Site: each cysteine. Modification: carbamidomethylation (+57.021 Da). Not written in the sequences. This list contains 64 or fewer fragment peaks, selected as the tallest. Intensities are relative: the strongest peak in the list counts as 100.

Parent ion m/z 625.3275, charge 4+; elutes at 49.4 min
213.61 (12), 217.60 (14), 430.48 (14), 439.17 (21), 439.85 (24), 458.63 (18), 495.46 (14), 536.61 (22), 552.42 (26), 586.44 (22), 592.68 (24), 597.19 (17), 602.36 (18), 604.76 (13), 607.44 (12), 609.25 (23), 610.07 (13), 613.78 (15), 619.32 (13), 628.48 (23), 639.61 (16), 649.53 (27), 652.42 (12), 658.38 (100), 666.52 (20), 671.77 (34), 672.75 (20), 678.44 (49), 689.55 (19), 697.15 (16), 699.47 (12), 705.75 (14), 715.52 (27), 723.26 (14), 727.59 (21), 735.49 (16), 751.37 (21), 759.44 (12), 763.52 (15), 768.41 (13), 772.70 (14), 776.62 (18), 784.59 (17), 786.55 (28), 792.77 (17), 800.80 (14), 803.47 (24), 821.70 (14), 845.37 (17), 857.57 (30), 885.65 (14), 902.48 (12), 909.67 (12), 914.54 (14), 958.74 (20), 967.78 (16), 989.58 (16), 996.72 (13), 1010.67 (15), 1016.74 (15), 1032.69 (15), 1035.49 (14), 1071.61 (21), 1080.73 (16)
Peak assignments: 586.44 = y5; 715.52 = y6; 786.55 = y7; 857.57 = y8; 1071.61 = y10; 628.48 = y12++; 671.77 = y13++; 751.37 = b7; 914.54 = b8; 821.70 = b15++
First choice: SKTVTSFYNQSAIDVAAEKPSVR
Confidence: confident, 99%
Modifications: none
Calculated monoisotopic mass: 2497.2813 Da
Precursor error: -0.1 ppm
Share of listed intensity explained: 19%
Bonds covered: 9 of 22
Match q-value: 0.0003
Protein match: Protein-serine/threonine kinase (BCKDK, A0ABM5EIM2)

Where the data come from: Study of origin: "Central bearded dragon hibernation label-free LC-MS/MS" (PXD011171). The biological material was derived from Pogona vitticeps. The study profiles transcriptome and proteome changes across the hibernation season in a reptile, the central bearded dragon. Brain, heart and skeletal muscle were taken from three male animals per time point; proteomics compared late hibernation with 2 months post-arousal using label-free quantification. Digestion enzyme: trypsin. Mass spectrometer used: Orbitrap Fusion Lumos. Fragment masses are of low resolution, good to about 0.5 m/z.